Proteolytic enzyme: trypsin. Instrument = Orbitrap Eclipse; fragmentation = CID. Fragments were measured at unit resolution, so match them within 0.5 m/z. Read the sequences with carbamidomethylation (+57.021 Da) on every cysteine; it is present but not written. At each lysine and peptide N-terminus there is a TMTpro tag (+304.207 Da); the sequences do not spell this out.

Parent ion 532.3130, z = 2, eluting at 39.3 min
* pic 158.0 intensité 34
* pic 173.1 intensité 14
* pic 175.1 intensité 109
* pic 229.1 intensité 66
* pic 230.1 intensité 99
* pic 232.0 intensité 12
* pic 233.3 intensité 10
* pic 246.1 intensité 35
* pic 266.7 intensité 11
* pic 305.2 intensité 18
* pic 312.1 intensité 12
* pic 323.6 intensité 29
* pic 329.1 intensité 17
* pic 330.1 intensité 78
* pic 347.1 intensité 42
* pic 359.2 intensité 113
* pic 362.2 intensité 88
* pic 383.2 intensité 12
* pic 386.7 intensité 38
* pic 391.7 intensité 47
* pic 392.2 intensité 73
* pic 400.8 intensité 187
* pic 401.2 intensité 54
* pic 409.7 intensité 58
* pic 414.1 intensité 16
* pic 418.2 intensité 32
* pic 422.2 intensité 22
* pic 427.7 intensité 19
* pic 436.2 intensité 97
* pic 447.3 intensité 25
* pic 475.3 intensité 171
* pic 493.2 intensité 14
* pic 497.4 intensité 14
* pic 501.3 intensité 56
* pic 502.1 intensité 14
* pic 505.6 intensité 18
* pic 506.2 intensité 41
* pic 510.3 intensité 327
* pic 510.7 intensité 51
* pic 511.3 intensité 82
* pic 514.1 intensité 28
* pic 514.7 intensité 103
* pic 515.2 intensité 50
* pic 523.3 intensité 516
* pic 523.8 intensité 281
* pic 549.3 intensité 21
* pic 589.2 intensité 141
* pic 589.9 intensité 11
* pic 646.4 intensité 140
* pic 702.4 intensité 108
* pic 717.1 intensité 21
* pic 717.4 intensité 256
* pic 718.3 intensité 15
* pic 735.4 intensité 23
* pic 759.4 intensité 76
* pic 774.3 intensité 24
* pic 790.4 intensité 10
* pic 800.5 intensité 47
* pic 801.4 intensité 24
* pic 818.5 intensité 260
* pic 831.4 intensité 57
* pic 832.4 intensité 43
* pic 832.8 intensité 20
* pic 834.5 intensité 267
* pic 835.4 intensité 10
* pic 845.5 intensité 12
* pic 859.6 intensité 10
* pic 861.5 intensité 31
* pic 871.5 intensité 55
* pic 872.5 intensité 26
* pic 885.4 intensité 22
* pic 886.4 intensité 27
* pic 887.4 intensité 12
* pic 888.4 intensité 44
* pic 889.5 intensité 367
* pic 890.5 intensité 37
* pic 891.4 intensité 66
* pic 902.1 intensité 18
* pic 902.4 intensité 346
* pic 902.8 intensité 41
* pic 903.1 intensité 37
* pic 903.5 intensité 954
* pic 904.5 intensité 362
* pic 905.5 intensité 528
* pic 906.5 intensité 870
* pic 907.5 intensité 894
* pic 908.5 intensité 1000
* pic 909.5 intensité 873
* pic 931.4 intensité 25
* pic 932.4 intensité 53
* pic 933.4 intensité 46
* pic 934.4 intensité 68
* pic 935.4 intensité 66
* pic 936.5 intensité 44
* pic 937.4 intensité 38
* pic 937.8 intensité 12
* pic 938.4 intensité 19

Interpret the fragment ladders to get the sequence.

The precursor, m/z 532.3130 with charge state 2+, has neutral mass 1062.611 Da.

The y series is read from the C-terminus and starts from water plus a proton (19.018):
y1 175.1: +156.1 = R
y2 246.1: +71.0 = A
y3 347.1: +101.0 = T
y4 418.2: +71.1 = A
y6 589.2: +171.0 = perhaps G + N (order unknown)
y7 702.4: +113.2 = L/I
Step from the last y ion to MH+: 361.2 = G with the terminal +304.21

We read the b series from the N-terminus, starting from a proton (1.007):
b1 362.2: +361.2 = G with the terminal +304.21
b2 475.3: +113.1 = L/I
b4 646.4: +171.1 = perhaps G + N (order unknown)
b5 717.4: +71.0 = A
b6 818.5: +101.1 = T
b7 889.5: +71.0 = A
Last b -> MH+ - H2O (whole peptide): 156.1 = R

Combined: GL[171.1 Da]ATAR. These steps give only the mass of each gap. I and L are not distinguished.

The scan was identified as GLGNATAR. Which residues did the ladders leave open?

Gap 171.1 -> GN (171.064)
The peptide's calculated mass is 1062.611 Da.

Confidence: 99%
Peak labels:
m/z 175.1: y1
m/z 246.1: y2
m/z 347.1: y3
m/z 418.2: y4
m/z 589.2: y6
m/z 702.4: y7
m/z 362.2: b1
m/z 475.3: b2
m/z 646.4: b4
m/z 717.4: b5
m/z 818.5: b6
m/z 889.5: b7
m/z 158.0: y1-NH3
m/z 229.1: y2-NH3
m/z 330.1: y3-NH3
m/z 401.2: y4-NH3
m/z 800.5: b6-H2O
m/z 871.5: b7-H2O
m/z 447.3: a2
m/z 861.5: a7
m/z 523.3: precursor-H2O^2+
m/z 718.3: b5 isotope
m/z 890.5: b7 isotope